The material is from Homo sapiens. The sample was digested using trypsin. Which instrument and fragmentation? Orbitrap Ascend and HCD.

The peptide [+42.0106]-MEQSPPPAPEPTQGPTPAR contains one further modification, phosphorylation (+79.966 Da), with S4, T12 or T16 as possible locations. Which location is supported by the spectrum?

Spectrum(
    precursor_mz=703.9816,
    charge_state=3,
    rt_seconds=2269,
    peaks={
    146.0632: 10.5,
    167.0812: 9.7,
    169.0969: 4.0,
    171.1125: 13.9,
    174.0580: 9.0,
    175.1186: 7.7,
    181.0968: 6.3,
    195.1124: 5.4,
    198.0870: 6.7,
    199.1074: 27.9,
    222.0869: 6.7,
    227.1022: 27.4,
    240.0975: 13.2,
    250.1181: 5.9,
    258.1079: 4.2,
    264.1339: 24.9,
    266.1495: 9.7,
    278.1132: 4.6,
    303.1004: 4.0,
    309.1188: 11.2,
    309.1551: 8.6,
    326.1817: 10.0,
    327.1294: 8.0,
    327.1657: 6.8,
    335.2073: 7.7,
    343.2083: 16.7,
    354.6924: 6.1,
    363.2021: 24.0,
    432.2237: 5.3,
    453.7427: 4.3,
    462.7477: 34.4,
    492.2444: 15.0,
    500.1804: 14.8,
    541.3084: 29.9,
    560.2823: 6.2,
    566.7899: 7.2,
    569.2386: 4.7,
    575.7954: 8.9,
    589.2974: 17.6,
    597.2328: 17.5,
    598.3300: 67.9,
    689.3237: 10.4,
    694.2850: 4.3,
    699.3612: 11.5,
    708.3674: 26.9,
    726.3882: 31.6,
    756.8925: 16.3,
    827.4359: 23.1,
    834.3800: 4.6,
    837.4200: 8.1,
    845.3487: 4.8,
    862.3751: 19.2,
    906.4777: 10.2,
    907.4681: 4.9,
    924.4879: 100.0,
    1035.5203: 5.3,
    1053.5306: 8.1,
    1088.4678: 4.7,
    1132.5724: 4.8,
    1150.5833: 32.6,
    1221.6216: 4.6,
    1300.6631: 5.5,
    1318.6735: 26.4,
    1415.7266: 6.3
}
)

The modified site is S4, giving [+42.0106]-MEQS[+79.9663]PPPAPEPTQGPTPAR. When tested against y9^2+ at 462.7477, y9 at 924.4879 and y11 at 1150.5833, the placement at S4 holds and the placement at T12 does not. On the basis of y9^2+ at 462.7477, y6 at 598.3300 and y9 at 924.4879, the site that fits is S4, not T16.

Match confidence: firm
Fragment matches: 175.12: y1, 343.21: y3, 541.31: y5, 598.33: y6, 726.39: y7, 827.44: y8, 924.49: y9, 462.75: y9^2+, 1053.53: y10, 1150.58: y11, 575.80: y11^2+, 1221.62: y12, 1318.67: y13, 1415.73: y14, 708.37: y14^2+, 756.89: y15^2+, 174.06: b1, 303.10: b2, 326.18: y3-NH3, 354.69: y7-H2O^2+, 906.48: y9-H2O, 907.47: y9-NH3, 453.74: y9-H2O^2+, 1035.52: y10-H2O, 1132.57: y11-H2O, 566.79: y11-H2O^2+, 1300.66: y13-H2O, 699.36: y14-H2O^2+, 500.18: b4-H3PO4, 597.23: b5-H3PO4, 694.29: b6-H3PO4, 862.38: b8-H3PO4, 1088.47: b10-H3PO4, 146.06: a1, 169.10: int PA, 171.11: int PT-CO, 181.10: int PT-H2O, 195.11: int PP, 199.11: int PT, 227.10: int PE, 240.10: int EQ-H2O, 258.11: int EQ, 266.15: int PPA, 309.16: int PTQ-H2O, 327.17: int PTQ, 363.20: int PPPA, 492.24: int PPAPE, 589.30: int PPPAPE